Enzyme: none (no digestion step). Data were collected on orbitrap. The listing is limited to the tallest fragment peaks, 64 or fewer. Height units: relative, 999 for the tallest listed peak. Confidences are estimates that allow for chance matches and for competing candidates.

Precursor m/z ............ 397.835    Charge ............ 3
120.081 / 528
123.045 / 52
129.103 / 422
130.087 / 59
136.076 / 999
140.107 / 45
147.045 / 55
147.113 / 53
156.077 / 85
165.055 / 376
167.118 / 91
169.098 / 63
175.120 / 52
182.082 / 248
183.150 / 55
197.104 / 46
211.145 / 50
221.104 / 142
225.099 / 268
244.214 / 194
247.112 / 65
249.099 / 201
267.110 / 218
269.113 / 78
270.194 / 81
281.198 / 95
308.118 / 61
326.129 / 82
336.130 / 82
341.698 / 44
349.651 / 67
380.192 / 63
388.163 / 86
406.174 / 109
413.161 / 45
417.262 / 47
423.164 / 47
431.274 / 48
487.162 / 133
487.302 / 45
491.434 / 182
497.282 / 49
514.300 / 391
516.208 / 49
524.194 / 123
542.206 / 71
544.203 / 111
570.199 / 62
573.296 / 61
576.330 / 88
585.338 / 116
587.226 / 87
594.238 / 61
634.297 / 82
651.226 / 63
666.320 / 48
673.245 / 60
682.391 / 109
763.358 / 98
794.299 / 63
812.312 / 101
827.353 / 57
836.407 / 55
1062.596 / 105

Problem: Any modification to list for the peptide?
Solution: The answer is no.

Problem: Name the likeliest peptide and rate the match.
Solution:
  LEHSMGMHSY 0.99

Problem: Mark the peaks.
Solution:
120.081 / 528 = unassigned
123.045 / 52 = unassigned
129.103 / 422 = unassigned
130.087 / 59 = unassigned
136.076 / 999 = imm. Y
140.107 / 45 = unassigned
147.045 / 55 = unassigned
147.113 / 53 = unassigned
156.077 / 85 = unassigned
165.055 / 376 = unassigned
167.118 / 91 = unassigned
169.098 / 63 = unassigned
175.120 / 52 = unassigned
182.082 / 248 = y1
183.150 / 55 = unassigned
197.104 / 46 = unassigned
211.145 / 50 = unassigned
221.104 / 142 = unassigned
225.099 / 268 = unassigned
244.214 / 194 = unassigned
247.112 / 65 = unassigned
249.099 / 201 = unassigned
267.110 / 218 = unassigned
269.113 / 78 = y2
270.194 / 81 = unassigned
281.198 / 95 = unassigned
308.118 / 61 = unassigned
326.129 / 82 = int(GMH)
336.130 / 82 = unassigned
341.698 / 44 = unassigned
349.651 / 67 = unassigned
380.192 / 63 = b3
388.163 / 86 = y3-H2O
406.174 / 109 = y3
413.161 / 45 = int(HSMG)
417.262 / 47 = unassigned
423.164 / 47 = unassigned
431.274 / 48 = unassigned
487.162 / 133 = unassigned
487.302 / 45 = unassigned
491.434 / 182 = unassigned
497.282 / 49 = unassigned
514.300 / 391 = unassigned
516.208 / 49 = unassigned
524.194 / 123 = unassigned
542.206 / 71 = unassigned
544.203 / 111 = unassigned
570.199 / 62 = unassigned
573.296 / 61 = unassigned
576.330 / 88 = unassigned
585.338 / 116 = unassigned
587.226 / 87 = unassigned
594.238 / 61 = y5
634.297 / 82 = unassigned
651.226 / 63 = unassigned
666.320 / 48 = unassigned
673.245 / 60 = unassigned
682.391 / 109 = unassigned
763.358 / 98 = unassigned
794.299 / 63 = y7-H2O
812.312 / 101 = y7
827.353 / 57 = unassigned
836.407 / 55 = unassigned
1062.596 / 105 = unassigned

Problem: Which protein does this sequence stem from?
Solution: Cathepsin S (CTSS, P25774), residues 64 to 73.

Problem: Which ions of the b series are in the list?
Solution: b3.

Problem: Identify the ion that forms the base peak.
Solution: The peak at m/z 136.076 is assigned to imm. Y, which represents the immonium ion of tyrosine.

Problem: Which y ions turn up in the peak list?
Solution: y1, y2, y3, y5 and y7.